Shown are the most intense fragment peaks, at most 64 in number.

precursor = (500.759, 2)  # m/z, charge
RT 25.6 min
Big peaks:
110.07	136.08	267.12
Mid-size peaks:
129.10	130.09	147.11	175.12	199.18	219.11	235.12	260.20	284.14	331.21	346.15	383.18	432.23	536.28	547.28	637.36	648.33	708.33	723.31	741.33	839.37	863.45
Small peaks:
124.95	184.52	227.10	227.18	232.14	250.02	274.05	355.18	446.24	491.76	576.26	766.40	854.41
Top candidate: HPEFTELK, probability 0.99
Calculated mass: 999.5025 Da | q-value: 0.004 | Neutral mass: 999.503 Da
Peak identities: 147.11 = y1, 260.20 = y2, 637.36 = y5, 766.40 = y6, 863.45 = y7, 432.23 = y7^2, 235.12 = b2, 741.33 = b6, 854.41 = b7, 129.10 = y1-18, 130.09 = y1-17, 346.15 = b3-18, 723.31 = b6-18, 491.76 = p-18^2, 227.10 = int. PE, 110.07 = H immonium

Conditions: The proteins packaged in purified particles of medusavirus, a large DNA virus from hot spring water that infects Acanthamoeba, were identified. A single shotgun proteomics run of the purified virions was acquired. The sample: organism: Medusavirus; material: purified virus particles; extract: whole virion proteins, tryptic digest; genome: AP018495. The protease used was trypsin. The instrument was Q Exactive Plus.